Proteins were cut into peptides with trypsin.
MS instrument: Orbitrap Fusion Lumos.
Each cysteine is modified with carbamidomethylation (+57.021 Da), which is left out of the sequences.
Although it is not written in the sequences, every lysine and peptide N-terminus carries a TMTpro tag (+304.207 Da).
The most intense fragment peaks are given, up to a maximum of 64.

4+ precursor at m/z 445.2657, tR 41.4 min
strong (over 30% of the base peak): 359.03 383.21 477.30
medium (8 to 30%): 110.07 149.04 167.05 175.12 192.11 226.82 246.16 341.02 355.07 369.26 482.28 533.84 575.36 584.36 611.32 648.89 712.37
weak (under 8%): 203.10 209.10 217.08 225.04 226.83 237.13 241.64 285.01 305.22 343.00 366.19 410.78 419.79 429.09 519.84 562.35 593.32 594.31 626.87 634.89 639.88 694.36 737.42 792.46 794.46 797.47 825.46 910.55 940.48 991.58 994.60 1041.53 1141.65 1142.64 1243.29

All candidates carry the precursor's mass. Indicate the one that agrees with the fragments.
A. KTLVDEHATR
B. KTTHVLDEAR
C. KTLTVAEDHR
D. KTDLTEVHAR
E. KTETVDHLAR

(D)

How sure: 99%
Fragment matches: {"y1 +R": 175.12, "y2 +A": 246.16, "y3 +H": 383.21, "y3++": 192.11, "y4 +V": 482.28, "y4++": 241.64, "y5 +E": 611.32, "y6 +T": 712.37, "y7 +L": 825.46, "y8 +D": 940.48, "y9 +T": 1041.53, "b1++ +K": 369.26, "b2++ +T": 419.79, "b3++ +D": 477.30, "b4++ +L": 533.84, "b5++ +T": 584.36, "b6++ +E": 648.89, "y3-NH3": 366.19, "y5-H2O": 593.32, "y6-H2O": 694.36, "b2-H2O++": 410.78, "b5-H2O++": 575.36, "b6-H2O++": 639.88, "internal-HA": 209.10, "internal-TD": 217.08, "internal-VH": 237.13, "imm(H)": 110.07, "intact tag": 305.22}